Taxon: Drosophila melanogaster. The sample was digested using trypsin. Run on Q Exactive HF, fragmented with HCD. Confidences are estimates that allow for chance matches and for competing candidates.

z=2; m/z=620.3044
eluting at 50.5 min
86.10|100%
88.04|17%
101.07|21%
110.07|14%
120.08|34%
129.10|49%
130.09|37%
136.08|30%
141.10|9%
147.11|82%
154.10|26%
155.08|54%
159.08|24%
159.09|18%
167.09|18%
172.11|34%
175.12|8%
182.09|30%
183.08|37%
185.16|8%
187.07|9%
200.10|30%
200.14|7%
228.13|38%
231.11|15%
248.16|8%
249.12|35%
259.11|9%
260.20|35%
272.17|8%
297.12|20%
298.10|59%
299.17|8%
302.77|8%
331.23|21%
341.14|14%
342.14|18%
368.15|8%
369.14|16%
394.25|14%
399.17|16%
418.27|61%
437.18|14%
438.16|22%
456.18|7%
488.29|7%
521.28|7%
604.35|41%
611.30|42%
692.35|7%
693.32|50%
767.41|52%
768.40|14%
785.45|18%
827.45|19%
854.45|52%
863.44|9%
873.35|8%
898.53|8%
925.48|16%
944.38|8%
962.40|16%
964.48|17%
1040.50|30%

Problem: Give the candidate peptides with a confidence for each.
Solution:
- QADASYWSALK - 0.99

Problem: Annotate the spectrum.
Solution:
* 86.10 = immonium L/I
* 88.04 = immonium D
* 101.07 = a(1)
* 129.10 = y(1)-H2O
* 130.09 = y(1)-NH3
* 136.08 = immonium Y
* 147.11 = y(1)
* 159.08 = internal-AS
* 159.09 = immonium W
* 172.11 = a(2)
* 182.09 = b(2)-H2O
* 183.08 = b(2)-NH3
* 187.07 = internal-AD
* 200.10 = b(2)
* 260.20 = y(2)
* 297.12 = b(3)-H2O
* 298.10 = b(3)-NH3
* 331.23 = y(3)
* 368.15 = b(4)-H2O
* 369.14 = b(4)-NH3
* 418.27 = y(4)
* 437.18 = internal-SYW
* 456.18 = b(5)-NH3
* 604.35 = y(5)
* 611.30 = parent-H2O 2+
* 767.41 = y(6)
* 854.45 = y(7)
* 925.48 = y(8)
* 962.40 = b(9)-H2O
* 1040.50 = y(9)

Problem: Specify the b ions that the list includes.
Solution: b2.

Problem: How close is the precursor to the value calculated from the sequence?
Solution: Against the calculated m/z of 620.3039, the error is +0.9 ppm.

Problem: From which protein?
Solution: GH19557p (Dmel\CG42371, B7YZZ0), residues 74 to 84.

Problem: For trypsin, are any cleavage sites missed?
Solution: None were missed.